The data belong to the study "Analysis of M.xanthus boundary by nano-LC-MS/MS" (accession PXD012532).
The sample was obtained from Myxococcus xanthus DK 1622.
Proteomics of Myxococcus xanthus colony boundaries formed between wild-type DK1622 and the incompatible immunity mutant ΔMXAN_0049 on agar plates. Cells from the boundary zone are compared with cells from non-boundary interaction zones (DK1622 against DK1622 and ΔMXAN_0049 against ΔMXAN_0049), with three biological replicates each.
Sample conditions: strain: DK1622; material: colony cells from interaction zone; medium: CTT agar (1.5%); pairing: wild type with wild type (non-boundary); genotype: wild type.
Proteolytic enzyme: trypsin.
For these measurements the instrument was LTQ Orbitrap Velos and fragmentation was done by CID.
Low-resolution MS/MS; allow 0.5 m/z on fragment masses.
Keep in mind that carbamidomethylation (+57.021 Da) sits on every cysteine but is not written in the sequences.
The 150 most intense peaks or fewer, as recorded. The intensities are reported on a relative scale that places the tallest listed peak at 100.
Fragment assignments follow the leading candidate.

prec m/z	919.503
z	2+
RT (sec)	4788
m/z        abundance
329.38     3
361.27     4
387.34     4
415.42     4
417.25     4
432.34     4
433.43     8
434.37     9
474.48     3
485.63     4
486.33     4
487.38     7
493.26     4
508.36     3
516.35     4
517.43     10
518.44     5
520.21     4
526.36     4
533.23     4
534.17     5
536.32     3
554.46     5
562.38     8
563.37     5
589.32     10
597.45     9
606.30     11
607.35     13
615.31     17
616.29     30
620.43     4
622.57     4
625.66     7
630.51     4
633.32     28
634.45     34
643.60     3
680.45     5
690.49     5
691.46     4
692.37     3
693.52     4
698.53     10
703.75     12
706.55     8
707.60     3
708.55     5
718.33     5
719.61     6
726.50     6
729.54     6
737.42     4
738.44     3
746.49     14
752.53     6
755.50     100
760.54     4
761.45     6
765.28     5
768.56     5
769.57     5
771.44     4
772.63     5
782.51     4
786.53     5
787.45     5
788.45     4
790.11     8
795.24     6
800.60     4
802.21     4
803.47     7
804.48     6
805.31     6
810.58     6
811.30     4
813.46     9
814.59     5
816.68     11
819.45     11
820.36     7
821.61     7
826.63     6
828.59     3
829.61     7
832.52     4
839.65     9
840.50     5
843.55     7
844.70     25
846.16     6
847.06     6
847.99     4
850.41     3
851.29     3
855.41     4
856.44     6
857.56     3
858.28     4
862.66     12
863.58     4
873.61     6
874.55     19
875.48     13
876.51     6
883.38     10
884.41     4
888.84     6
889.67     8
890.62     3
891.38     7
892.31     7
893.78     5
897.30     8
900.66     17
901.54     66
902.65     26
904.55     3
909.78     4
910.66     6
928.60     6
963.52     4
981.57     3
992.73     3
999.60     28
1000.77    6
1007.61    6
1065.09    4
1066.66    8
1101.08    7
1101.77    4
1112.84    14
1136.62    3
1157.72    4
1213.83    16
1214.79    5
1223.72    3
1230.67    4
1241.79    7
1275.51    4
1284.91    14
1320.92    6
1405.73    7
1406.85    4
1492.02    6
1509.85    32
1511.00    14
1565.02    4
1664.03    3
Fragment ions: [(387.34, "y3"), (813.46, "y7"), (928.60, "y8"), (999.60, "y9"), (1112.84, "y10"), (1213.83, "y11"), (1284.91, "y12"), (1509.85, "y15"), (755.50, "y15^2"), (819.45, "y16^2"), (329.38, "b3"), (554.46, "b6"), (726.50, "b8"), (839.65, "b9"), (1241.79, "b13"), (1565.02, "b16"), (1664.03, "b17"), (1492.02, "y15-H2O"), (746.49, "y15-H2O^2"), (536.32, "b6-H2O"), (607.35, "b7-H2O"), (708.55, "b8-H2O"), (821.61, "b9-H2O"), (1007.61, "b11-H2O"), (1223.72, "b13-H2O"), (526.36, "a6"), (597.45, "y5 or a7"), (698.53, "y6 or a8"), (814.59, "y7 iso1"), (840.50, "b9 iso1"), (1000.77, "y9 iso1"), (1214.79, "y11 iso1"), (1511.00, "y15 iso1")]
Leading candidate: SIQPGAATLADDTPLLVR (0.99)
Modifications: none
Formula: C80H136N22O27
Intensity explained: 31%
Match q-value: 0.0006
Protein: Lipoprotein (MXAN_0822, Q1DE38)
Organism: Myxococcus xanthus